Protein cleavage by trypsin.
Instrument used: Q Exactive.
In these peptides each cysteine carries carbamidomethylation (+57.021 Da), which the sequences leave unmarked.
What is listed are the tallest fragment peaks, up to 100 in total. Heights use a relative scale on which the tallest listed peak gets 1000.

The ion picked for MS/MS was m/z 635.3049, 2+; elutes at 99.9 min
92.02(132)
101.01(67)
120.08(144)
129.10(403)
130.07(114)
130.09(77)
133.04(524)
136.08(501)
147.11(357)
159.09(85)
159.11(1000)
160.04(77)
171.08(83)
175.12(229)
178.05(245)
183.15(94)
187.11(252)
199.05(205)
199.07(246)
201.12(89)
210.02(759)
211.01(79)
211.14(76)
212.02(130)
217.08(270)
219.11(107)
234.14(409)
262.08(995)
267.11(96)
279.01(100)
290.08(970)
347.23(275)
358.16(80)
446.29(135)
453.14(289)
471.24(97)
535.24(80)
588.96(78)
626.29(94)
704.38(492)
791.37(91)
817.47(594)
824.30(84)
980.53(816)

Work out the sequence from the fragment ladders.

The precursor ion (m/z 635.3049, charge 2+) has a neutral mass of 1268.595 Da.

y-ion ladder, read starting at the C-terminus, from H2O plus a proton (19.018):
y1 147.11: +128.09 = K
y2 234.14: +87.03 = S
y3 347.23: +113.09 = L/I
y4 446.29: +99.06 = V
y6 704.38: +258.09 = possibly E + E
y7 817.47: +113.09 = L/I
y8 980.53: +163.06 = Y
From the final y ion to the whole peptide (MH+): 289.07 = a gap that fits C(+57.02) + E (order open)

b-ion ladder, read starting at the N-terminus, from a single proton (1.007):
b2 290.08: +289.07 = a gap that fits C(+57.02) + E (order open)
b3 453.14: +163.06 = Y

Reading, N- to C-terminus: [289.07]YL[258.09]VLSK (unresolved stretches are given as masses). Read L as L or I.

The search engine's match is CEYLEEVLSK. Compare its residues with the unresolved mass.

289.07 Da is C(+57.02)E, whose residues add up to 289.073.
258.09 Da is EE, whose residues add up to 258.085.
The peptide's calculated mass is 1268.596 Da.

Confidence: very strong, 99%
Fragment ions:
m/z 262.08: a2
m/z 290.08: b2
m/z 980.53: y8
m/z 817.47: y7
m/z 133.04: a1
m/z 136.08: imm Y
m/z 704.38: y6
m/z 234.14: y2
m/z 129.10: y1-H2O
m/z 147.11: y1
m/z 453.14: b3
m/z 347.23: y3
m/z 446.29: y4
m/z 471.24: internal LEEV
m/z 626.29: prec-H2O^2
m/z 201.12: internal LS
m/z 535.24: internal EYLE
m/z 130.09: y1-NH3